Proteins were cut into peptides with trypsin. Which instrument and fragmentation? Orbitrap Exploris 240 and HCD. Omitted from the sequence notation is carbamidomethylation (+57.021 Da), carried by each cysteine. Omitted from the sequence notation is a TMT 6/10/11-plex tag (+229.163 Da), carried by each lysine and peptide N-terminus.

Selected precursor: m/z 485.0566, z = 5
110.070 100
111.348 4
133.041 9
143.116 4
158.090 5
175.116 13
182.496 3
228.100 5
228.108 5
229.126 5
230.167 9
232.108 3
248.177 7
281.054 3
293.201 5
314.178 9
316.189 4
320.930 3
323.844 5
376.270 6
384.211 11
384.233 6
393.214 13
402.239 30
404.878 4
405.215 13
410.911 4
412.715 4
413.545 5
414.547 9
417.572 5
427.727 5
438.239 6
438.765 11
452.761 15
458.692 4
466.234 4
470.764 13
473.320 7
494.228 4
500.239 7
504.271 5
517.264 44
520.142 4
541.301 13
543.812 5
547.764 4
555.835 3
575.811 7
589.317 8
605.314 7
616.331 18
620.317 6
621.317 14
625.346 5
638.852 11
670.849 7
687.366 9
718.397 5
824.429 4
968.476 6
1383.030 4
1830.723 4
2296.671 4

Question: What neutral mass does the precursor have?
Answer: It is 2420.247 Da, since (m/z − 1.00728) × 5 gives that value.

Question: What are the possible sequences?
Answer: RINM(ox)AHLCVIGSHAVN(deam)GVAR
Match probability: 98%
Next best: none in contention

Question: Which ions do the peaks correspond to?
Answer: 175.116 = y1; 402.239 = y4; 517.264 = y5; 616.331 = y6; 687.366 = y7; 824.429 = y8; 412.715 = y8²⁺; 968.476 = y10; 541.301 = b7²⁺; 621.317 = b8²⁺; 414.547 = b8³⁺; 670.849 = b9²⁺; 504.271 = b11³⁺; 158.090 = y1-NH3; 229.126 = y2-NH3; 500.239 = y5-NH3; 110.070 = imm H; 133.041 = imm C(cam); 230.167 = tag ion